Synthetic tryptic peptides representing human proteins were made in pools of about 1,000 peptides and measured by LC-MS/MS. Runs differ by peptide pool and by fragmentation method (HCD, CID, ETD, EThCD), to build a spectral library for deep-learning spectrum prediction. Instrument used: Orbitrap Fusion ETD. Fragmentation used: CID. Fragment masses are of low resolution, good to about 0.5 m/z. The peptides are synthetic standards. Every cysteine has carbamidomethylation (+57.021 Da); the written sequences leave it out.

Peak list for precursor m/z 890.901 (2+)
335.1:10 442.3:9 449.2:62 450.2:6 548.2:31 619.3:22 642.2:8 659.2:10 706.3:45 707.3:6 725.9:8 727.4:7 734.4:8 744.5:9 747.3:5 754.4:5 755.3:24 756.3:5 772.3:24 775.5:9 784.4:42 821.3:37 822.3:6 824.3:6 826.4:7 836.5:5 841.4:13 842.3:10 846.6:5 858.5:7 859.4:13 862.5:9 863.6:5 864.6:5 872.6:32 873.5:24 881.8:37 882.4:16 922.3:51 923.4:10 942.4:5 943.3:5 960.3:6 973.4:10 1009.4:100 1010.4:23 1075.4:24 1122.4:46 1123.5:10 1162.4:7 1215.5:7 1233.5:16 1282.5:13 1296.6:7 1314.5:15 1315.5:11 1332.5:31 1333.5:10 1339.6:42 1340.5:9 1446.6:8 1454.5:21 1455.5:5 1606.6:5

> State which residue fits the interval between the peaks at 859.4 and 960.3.
A difference of 100.9 is observed; it matches threonine (T), residue mass 101.0.

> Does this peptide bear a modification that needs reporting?
No.

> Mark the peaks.
y2 +CR at 335.1 | y3 +N at 449.2 | y4 +V at 548.2 | y5 +A at 619.3 | y6 +S at 706.3 | y7 +D at 821.3 | y8 +T at 922.3 | y9 +S at 1009.4 | y10 +L at 1122.4 | y11 +C at 1282.5 | y12 +G at 1339.6 | y13 +D at 1454.5 | y14²⁺ +L at 784.4 | b4 at 442.3 | b6 +GC at 659.2 | b7 +L at 772.3 | b8 +S at 859.4 | b9 +T at 960.3 | b10 +D at 1075.4 | b11 +S at 1162.4 | b12 +A at 1233.5 | b13 +V at 1332.5 | b14 +N at 1446.6 | b15 +C at 1606.6 | y14-H2O²⁺ at 775.5 | b6-NH3 at 642.2 | b7-H2O at 754.4 | b7-NH3 at 755.3 | b9-H2O at 942.4 | b12-H2O at 1215.5 | b13-H2O at 1314.5 | a7 at 744.5 | b8-H2O or y15²⁺ at 841.4 | prec-H2O²⁺ at 881.8 | y3 isotope at 450.2 | y6 isotope at 707.3 | b7-NH3 isotope at 756.3 | y7 isotope at 822.3 | y8 isotope at 923.4 | y9 isotope at 1010.4 | y10 isotope at 1123.5 | b13 isotope at 1333.5 | y12 isotope at 1340.5 | y13 isotope at 1455.5

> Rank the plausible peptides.
VNLDGCLSTDSAVNCR
Match confidence: very high

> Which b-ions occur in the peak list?
b4, b6, b7, b8, b9, b10, b11, b12, b13, b14 and b15.

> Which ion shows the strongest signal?
m/z 1009.4 corresponds to y9, i.e. the last 9 residues (STDSAVNCR), charge 1+.

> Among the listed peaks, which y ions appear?
y2, y3, y4, y5, y6, y7, y8, y9, y10, y11, y12, y13 and y14.